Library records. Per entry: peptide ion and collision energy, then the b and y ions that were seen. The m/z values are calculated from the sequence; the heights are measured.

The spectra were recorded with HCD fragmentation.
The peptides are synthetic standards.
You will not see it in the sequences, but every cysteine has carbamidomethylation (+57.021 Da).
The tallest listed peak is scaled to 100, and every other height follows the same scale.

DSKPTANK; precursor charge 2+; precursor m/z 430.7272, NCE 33
147.113	15	y1
203.066	3	b2
261.156	15	y2
265.650	4	y5(2+)
329.698	6	y6(2+)
331.161	1	b3
332.193	15	y3
373.214	6	y7(2+)
433.241	12	y4
530.293	100	y5
600.299	4	b6
658.388	8	y6
714.342	1	b7
745.420	1	y7

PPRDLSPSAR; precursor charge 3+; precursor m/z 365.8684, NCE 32
175.119	16	y1
195.113	1	b2
215.624	9	y4(2+)
233.624	20	b4(2+)
246.156	3	y2
290.166	3	b5(2+)
333.188	17	y3
333.682	4	b6(2+)
430.241	35	y4
451.246	4	y8(2+)
466.241	7	b4
499.773	100	y9(2+)
517.273	7	y5
579.325	4	b5
630.357	8	y6
666.357	3	b6
745.384	10	y7

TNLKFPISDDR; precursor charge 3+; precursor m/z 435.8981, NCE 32
175.119	28	y1
216.098	22	b2
246.606	1	y4(2+)
290.146	80	y2
329.182	8	b3
351.203	5	b6(2+)
351.674	7	y6(2+)
405.173	10	y3
425.209	2	y7(2+)
457.277	7	b4
489.256	3	y8(2+)
492.205	100	y4
604.345	30	b5
701.398	6	b6
702.342	42	y6
849.410	20	y7
977.505	3	y8

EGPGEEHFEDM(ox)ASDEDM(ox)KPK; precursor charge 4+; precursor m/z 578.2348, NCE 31
147.113	20	y1
187.071	21	b2
244.166	88	y2
260.152	39	y4(2+)
284.124	100	b3
317.665	16	y5(2+)
341.146	5	b4
372.261	24	y3
382.186	37	y6(2+)
439.700	29	y7(2+)
483.216	62	y8(2+)
518.734	39	y9(2+)
571.236	28	y14(3+)
592.252	25	y10(2+)
614.250	34	y15(3+)
634.323	61	y5
649.766	34	y11(2+)
657.265	16	y16(3+)
673.254	14	b12(2+)
676.272	96	y17(3+)
708.623	36	y18(3+)
714.287	21	y12(2+)
727.630	9	y19(3+)
763.365	50	y6
787.821	43	y13(2+)
856.351	5	y14(2+)
878.392	82	y7
920.872	4	y15(2+)
965.424	72	y8
1013.904	4	y17(2+)
1036.462	22	y9